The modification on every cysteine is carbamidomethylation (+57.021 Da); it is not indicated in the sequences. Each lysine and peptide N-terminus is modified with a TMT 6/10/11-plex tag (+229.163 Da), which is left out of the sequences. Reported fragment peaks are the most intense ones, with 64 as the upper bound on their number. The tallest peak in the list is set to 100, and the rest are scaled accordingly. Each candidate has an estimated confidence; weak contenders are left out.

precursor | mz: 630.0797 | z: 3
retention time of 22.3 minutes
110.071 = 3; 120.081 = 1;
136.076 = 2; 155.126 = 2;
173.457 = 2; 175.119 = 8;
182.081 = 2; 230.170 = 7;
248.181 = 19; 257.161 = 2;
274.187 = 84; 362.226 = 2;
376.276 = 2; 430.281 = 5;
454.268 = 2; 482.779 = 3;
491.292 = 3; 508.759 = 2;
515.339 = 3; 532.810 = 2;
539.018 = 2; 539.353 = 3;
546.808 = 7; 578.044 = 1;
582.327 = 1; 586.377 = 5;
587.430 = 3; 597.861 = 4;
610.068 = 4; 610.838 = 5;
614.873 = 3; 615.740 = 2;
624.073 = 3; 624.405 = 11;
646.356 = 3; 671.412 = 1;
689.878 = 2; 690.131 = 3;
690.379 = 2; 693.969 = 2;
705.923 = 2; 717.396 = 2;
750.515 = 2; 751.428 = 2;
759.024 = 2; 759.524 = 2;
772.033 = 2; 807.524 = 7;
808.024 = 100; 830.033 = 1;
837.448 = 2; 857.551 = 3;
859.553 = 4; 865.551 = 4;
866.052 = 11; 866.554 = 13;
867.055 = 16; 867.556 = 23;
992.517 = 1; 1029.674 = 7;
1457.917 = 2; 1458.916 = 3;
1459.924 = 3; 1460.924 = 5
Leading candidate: KLTLDKLDVR, high
Mods: only the fixed ones
Calculated monoisotopic mass: 1887.2126 Da
Error: +2.5 ppm
Share of listed intensity explained: 56%
Source protein: Phosphoglycerate kinase 2 (PGK2, P07205)
Protein's organism: Homo sapiens
Measured neutral mass: 1887.217 Da
Order not shown by the fragments: L2-D5
Annotated peaks: 175.119: y1; 274.187: y2; 859.553: y5; 430.281: y5++; 587.430: b1; 1029.674: b5; 515.339: b5++; 693.969: b6++; 750.515: b7++; 808.024: b8++; 857.551: b9++; 257.161: y2-NH3; 624.073: prec-H2O+++; 624.405: prec-NH3+++; 586.377: int(LDK); 230.170: whole tag

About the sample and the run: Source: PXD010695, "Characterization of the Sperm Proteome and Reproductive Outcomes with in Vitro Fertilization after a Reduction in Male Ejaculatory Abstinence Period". The biological source of the sample is Homo sapiens. Sample conditions: material: sperm from semen; clinical group: normal. Protease for the digest: trypsin. MS2 spectra: HCD, acquired on Orbitrap Fusion.